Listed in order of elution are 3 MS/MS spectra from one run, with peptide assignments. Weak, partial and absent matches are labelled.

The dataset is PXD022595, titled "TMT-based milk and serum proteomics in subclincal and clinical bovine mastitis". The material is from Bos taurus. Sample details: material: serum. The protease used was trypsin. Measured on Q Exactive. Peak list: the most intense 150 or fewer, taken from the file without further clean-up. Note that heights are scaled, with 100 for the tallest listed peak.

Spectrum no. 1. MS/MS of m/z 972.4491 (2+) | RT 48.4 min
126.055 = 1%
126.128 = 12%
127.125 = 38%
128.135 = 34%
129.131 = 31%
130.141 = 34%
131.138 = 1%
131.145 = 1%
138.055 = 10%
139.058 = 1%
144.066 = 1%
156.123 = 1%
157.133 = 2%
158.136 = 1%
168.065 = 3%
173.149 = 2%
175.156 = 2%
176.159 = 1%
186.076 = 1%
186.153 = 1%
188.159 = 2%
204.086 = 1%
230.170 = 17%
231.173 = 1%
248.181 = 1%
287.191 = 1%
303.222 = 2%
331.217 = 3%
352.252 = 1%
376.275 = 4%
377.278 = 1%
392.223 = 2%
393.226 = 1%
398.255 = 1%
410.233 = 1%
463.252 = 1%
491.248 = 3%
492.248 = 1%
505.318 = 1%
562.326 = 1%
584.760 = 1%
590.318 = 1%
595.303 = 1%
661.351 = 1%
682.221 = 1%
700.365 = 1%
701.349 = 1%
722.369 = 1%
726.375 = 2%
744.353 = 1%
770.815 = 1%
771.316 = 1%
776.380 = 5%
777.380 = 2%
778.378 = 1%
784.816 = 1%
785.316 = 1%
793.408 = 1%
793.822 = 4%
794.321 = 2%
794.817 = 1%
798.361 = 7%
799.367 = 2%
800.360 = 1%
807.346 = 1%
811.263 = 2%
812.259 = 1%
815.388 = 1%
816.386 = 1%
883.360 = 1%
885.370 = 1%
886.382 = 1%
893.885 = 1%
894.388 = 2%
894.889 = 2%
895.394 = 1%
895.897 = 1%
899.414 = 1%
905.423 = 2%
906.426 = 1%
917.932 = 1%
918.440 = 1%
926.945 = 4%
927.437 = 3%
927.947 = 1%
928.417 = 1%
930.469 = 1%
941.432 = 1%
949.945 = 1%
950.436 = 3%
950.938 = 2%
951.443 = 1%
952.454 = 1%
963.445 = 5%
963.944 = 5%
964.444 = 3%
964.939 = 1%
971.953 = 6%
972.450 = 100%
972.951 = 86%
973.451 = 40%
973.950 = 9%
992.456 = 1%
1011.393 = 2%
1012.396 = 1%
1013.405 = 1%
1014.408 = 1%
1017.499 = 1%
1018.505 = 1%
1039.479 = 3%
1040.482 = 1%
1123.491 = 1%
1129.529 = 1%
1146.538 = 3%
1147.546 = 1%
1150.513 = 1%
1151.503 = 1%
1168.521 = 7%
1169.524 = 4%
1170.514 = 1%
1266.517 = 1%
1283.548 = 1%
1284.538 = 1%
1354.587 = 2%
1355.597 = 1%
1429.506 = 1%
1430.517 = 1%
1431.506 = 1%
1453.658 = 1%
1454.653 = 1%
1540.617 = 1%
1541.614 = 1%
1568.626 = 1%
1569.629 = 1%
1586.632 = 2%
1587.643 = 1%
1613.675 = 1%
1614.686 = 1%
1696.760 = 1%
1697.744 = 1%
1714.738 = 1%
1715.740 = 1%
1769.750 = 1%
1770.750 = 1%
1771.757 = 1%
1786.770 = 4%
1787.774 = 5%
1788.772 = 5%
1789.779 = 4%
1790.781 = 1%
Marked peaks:
mz,ion
376.275,y1+
744.353,y4+
815.388,y5+
1039.479,y7+
1168.521,y8+
584.760,y8++
1283.548,y9+
1354.587,y10+
1453.658,y11+
1613.675,y12+
807.346,y12++
331.217,b1+
491.248,b2+
590.318,b3+
661.351,b4+
776.380,b5+
905.423,b6+
992.456,b7+
1568.626,b12+
784.816,b12++
798.361,y5-NH3+
1150.513,y8-H2O+
1151.503,y8-NH3+
1266.517,y9-NH3+
303.222,a1+
463.252,a2+
562.326,a3+
963.445,parent-H2O++
972.450,parent++
230.170,whole tag
126.128,reporter ion
127.125,reporter ion
128.135,reporter ion
129.131,reporter ion
130.141,reporter ion
131.138,reporter ion
131.145,reporter ion
231.173,whole tag iso1
377.278,y1+ iso1
492.248,b2+ iso1
777.380,b5+ iso1
778.378,b5+ iso2
785.316,b12++ iso1
799.367,y5-NH3+ iso1
816.386,y5+ iso1
906.426,b6+ iso1
963.944,parent-H2O++ iso1
964.444,parent-H2O++ iso2
964.939,parent-H2O++ iso3
972.951,parent++ iso1
973.451,parent++ iso2
973.950,parent++ iso3
1040.482,y7+ iso1
1169.524,y8+ iso1
1355.597,y10+ iso1
1454.653,y11+ iso1
1569.629,b12+ iso1
1614.686,y12+ iso1
Potential peptides:
#1 [TMT6plex]-TC[Carbamidomethyl]VADESHAGC[Carbamidomethyl]EK[TMT6plex], carrying a sodium ion in place of a proton (+21.982 Da) at an undetermined site	90%
Protein match: Albumin (ALB, P02769)

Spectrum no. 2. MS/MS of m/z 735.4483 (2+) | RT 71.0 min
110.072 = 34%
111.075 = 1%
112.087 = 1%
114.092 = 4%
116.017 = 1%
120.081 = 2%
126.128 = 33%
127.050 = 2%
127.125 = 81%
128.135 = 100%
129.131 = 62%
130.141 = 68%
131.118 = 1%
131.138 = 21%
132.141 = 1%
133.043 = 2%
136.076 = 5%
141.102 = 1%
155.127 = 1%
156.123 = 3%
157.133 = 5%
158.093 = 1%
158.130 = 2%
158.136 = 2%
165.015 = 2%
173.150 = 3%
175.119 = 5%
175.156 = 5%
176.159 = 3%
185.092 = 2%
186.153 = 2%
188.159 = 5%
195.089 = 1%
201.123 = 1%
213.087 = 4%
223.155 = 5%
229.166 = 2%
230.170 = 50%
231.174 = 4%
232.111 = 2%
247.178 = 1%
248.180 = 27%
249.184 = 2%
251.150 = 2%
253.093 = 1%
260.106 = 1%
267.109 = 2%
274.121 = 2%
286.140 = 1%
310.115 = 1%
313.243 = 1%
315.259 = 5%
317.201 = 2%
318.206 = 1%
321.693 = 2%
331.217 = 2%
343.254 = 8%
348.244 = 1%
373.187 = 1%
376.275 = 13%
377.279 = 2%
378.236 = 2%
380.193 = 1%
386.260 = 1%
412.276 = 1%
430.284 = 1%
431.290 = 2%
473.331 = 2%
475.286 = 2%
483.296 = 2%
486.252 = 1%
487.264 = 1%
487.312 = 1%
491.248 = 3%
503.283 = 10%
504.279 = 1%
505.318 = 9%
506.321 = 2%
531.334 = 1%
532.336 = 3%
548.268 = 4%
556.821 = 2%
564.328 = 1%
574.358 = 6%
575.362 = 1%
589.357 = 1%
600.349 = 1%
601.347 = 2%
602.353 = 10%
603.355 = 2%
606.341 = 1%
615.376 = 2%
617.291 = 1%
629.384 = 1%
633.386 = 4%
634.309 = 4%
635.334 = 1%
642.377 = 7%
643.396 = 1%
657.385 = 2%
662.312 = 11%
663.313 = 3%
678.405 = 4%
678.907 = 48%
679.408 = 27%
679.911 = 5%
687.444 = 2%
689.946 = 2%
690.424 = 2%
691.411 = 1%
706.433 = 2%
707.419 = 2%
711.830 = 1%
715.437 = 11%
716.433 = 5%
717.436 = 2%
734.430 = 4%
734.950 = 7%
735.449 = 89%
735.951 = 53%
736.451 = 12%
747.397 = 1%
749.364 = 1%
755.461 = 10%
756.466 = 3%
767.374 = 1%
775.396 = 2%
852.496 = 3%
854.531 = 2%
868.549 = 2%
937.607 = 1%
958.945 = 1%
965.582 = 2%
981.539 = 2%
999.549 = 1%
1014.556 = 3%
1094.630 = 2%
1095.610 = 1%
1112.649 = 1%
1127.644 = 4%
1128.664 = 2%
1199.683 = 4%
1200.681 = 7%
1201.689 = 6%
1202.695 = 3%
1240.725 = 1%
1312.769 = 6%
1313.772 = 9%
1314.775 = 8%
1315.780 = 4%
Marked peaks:
mz,ion
376.275,y1+
505.318,y2+
642.377,y3+
755.461,y4+
378.236,y4++
556.821,y7++
715.437,b4+
965.582,b6+
483.296,b6++
1094.630,b7+
487.312,y2-H2O+
1095.610,y7-NH3+
687.444,a4+
735.449,parent++
380.193,internal-LHE
110.072,immonium H
112.087,immonium R-NH3
230.170,whole tag
126.128,reporter ion
127.125,reporter ion
128.135,reporter ion
129.131,reporter ion
130.141,reporter ion
131.138,reporter ion
111.075,immonium H iso1
132.141,reporter ion iso1
231.174,whole tag iso1
377.279,y1+ iso1
506.321,y2+ iso1
716.433,b4+ iso1
717.436,b4+ iso2
735.951,parent++ iso1
736.451,parent++ iso2
756.466,y4+ iso1
Potential peptides:
#1 K[TMT6plex]NRSLHEK[TMT6plex]	50%

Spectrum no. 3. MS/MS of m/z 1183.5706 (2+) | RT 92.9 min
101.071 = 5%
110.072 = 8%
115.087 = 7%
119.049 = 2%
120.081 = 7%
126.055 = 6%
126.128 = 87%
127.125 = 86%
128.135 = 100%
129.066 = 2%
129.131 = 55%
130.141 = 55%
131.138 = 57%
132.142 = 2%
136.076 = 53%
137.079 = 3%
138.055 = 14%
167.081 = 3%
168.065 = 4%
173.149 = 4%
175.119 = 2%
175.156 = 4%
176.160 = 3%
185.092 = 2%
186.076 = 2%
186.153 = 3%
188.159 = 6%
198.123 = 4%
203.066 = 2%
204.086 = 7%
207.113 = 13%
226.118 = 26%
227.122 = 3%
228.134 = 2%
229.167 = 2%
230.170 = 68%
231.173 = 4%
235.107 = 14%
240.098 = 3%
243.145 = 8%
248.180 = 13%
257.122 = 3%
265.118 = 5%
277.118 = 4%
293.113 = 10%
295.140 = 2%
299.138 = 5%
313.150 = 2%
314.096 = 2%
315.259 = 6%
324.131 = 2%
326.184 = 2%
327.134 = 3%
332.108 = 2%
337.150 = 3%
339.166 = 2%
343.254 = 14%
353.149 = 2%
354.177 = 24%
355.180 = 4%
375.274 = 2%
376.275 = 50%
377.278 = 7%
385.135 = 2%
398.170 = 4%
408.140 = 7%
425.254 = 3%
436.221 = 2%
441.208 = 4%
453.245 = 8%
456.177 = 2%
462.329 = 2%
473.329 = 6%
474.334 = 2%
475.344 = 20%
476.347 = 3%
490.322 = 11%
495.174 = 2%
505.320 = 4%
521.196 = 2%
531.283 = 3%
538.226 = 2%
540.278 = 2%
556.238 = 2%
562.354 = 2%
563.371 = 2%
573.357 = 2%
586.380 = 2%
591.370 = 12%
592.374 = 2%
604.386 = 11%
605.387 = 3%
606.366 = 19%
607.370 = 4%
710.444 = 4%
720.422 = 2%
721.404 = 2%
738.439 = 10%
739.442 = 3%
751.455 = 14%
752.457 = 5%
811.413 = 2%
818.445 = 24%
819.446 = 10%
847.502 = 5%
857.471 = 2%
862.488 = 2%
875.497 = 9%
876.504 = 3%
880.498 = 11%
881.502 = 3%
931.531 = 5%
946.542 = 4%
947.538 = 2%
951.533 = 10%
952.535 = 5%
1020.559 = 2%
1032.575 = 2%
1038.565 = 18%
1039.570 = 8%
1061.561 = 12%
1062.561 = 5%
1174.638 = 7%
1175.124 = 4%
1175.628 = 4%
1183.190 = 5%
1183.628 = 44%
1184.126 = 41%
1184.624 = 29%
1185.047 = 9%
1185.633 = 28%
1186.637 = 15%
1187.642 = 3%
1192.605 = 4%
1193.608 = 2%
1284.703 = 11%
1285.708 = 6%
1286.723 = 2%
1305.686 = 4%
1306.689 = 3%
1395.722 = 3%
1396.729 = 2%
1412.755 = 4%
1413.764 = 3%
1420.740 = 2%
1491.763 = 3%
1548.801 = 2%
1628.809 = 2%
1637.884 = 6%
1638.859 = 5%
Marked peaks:
mz,ion
376.275,y1+
475.344,y2+
604.386,y3+
751.455,y4+
880.498,y5+
951.533,y6+
1038.565,y7+
1284.703,y9+
1412.755,y10+
1637.884,y12+
235.107,b2+
398.170,b3+
586.380,y3-H2O+
862.488,y5-H2O+
1020.559,y7-H2O+
1395.722,y10-NH3+
207.113,a2+
295.140,internal-SPQ-H2O
313.150,internal-SPQ
314.096,internal-EDS-H2O
332.108,internal-EDS
354.177,internal-PQQ
408.140,internal-YED
441.208,internal-SPQQ
453.245,internal-PQQV
456.177,internal-YYE
495.174,internal-YEDS
101.071,immonium Q
120.081,immonium F
136.076,immonium Y
230.170,whole tag
126.128,reporter ion
127.125,reporter ion
128.135,reporter ion
129.131,reporter ion
130.141,reporter ion
131.138,reporter ion
132.142,reporter ion iso1
137.079,immonium Y iso1
231.173,whole tag iso1
355.180,internal-PQQ iso1
377.278,y1+ iso1
476.347,y2+ iso1
605.387,y3+ iso1
752.457,y4+ iso1
881.502,y5+ iso1
952.535,y6+ iso1
1039.570,y7+ iso1
1285.708,y9+ iso1
1396.729,y10-NH3+ iso1
1413.764,y10+ iso1
Potential peptides:
#1 AYYEDSPQQVFSAEFEVK[TMT6plex]	99%
Matched intensity: 59%
Protein match: Complement C3 (C3, Q2UVX4)